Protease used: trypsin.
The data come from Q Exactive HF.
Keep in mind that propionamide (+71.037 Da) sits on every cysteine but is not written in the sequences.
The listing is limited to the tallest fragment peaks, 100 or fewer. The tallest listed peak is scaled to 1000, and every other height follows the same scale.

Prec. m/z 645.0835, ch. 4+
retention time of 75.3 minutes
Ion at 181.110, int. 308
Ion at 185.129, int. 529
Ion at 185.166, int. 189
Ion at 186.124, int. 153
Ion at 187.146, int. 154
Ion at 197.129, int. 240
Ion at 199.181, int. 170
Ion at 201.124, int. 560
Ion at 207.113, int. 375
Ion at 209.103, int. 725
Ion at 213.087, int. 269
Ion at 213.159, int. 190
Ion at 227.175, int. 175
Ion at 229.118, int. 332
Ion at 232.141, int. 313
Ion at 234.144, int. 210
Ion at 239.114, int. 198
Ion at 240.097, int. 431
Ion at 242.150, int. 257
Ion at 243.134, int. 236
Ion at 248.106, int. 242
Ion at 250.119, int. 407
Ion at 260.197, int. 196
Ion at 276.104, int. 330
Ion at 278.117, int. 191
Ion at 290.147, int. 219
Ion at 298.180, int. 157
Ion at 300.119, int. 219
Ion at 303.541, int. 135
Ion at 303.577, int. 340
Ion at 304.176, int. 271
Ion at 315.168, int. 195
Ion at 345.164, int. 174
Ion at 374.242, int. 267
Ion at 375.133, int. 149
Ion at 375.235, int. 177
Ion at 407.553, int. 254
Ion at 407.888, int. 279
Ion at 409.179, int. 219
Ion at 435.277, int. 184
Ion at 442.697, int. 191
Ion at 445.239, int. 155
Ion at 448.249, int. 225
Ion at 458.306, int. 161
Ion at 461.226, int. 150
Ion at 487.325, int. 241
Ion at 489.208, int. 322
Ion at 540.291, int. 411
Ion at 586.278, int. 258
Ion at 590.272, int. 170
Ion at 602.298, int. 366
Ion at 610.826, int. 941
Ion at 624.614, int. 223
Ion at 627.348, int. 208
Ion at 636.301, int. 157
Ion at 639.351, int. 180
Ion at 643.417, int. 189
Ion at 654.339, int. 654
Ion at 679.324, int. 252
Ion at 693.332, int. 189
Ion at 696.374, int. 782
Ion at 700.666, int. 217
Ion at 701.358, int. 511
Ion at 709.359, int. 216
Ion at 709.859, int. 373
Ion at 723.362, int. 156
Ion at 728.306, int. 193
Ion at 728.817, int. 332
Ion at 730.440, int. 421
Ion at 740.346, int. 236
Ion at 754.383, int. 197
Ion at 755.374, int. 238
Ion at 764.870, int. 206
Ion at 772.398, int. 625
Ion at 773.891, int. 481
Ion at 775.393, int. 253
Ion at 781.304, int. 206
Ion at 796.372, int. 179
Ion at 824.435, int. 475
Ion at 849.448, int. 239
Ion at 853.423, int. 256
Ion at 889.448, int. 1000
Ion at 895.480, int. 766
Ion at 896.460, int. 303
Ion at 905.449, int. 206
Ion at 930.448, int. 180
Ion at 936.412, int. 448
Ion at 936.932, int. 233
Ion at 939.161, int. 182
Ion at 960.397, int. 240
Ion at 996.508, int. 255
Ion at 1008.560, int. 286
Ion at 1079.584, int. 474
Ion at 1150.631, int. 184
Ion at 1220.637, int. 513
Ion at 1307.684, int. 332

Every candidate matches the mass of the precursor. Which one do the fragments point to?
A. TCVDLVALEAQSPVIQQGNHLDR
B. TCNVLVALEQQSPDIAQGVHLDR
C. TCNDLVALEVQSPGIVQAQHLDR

B

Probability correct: 99%
Peaks accounted for:
| m/z | ion |
|---|---|
| 248.106 | a2 |
| 276.104 | b2 |
| 290.147 | y2 |
| 300.119 | int(SPD) |
| 407.553 | y11+++ |
| 407.888 | y11+++ isotope |
| 448.249 | y8++ |
| 489.208 | b4 |
| 540.291 | y4 |
| 602.298 | b5 |
| 610.826 | y11++ |
| 639.351 | y5 |
| 654.339 | y12++ |
| 696.374 | y6 |
| 701.358 | b6 |
| 709.359 | y13-H2O++ |
| 709.859 | y13-NH3++ |
| 754.383 | b7-H2O |
| 755.374 | b7-NH3 |
| 772.398 | b7 |
| 773.891 | y14-NH3++ |
| 824.435 | y7 |
| 895.480 | y8 |
| 930.448 | y17-NH3++ |
| 996.508 | b9-H2O |
| 1008.560 | y9 |
| 1220.637 | y11 |
| 1307.684 | y12 |